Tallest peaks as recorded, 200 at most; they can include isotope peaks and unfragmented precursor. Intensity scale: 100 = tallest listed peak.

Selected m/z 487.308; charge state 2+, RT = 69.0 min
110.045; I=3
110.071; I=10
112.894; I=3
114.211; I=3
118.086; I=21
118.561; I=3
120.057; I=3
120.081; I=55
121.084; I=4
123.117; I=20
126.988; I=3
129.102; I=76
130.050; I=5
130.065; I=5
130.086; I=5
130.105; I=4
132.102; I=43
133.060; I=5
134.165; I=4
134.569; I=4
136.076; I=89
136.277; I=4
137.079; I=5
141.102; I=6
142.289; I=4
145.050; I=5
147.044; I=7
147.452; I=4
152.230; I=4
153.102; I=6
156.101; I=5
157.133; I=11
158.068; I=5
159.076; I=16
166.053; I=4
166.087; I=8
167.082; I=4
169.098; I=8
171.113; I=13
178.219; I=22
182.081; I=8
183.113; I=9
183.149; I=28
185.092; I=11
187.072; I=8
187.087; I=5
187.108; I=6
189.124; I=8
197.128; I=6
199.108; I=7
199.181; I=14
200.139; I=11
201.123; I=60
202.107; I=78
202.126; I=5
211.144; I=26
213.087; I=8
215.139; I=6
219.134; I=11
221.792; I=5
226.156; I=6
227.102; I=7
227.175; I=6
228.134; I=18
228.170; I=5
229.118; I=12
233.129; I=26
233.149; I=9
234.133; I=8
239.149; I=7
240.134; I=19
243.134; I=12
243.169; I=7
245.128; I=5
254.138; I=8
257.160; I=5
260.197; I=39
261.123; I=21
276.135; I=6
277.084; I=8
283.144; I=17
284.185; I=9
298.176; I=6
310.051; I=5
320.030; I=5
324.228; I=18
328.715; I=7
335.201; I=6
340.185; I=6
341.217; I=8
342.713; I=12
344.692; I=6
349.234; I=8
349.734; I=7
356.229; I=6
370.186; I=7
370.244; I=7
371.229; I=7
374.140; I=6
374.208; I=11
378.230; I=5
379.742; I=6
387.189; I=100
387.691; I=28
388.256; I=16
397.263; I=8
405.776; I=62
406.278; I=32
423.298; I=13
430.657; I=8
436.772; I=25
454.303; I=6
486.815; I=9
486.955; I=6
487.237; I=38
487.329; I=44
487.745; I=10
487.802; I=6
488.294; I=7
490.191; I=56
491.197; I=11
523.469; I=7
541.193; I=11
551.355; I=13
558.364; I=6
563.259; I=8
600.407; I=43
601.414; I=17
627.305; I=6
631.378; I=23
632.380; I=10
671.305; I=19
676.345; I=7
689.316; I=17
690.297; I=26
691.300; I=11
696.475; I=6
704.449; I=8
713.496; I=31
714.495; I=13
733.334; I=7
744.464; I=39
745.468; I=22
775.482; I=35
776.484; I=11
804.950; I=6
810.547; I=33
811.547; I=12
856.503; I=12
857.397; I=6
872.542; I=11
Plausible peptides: {"YPLLVQKL": 0.99}
PTMs: none
Chemical formula: C48H80N10O11
Calculated mass: 972.6008 Da
Share of listed intensity explained: 27%
Bonds covered: 6 of 7
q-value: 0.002
Measured neutral mass: 972.601 Da
Explained peaks:
136.076 immonium Y
405.776 y7^2
600.407 y5
132.102 y1
260.197 y2
810.547 y7
406.278 y7^2 iso1
713.496 y6
233.129 a2
261.123 b2
324.228 int PLL
601.414 y5 iso1
388.256 y3
714.495 y6 iso1
423.298 int PLLV
551.355 int PLLVQ
811.547 y7 iso1
374.208 b3
397.263 y7-17^2
234.133 a2 iso1
341.217 int LVQ
243.169 y2-17
370.244 y3-18
371.229 y3-17
356.229 int VQK
454.303 int LLVQ
137.079 immonium Y iso1
Probable second peptide in the scan: TPALRFVAV, 2+, precursor 487.30. Ions: y1 118.086, y2 189.124, b2 199.108, y6 704.449, y7 775.482, b8 856.503, y8 872.542

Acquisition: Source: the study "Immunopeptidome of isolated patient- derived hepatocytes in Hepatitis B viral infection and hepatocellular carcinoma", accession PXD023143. The sample analysed here came from Homo sapiens. Conditions of this sample: extract: HLA-I bound peptides (immunoprecipitation). Protease: none. How were the spectra acquired? On Orbitrap Fusion Lumos, using HCD.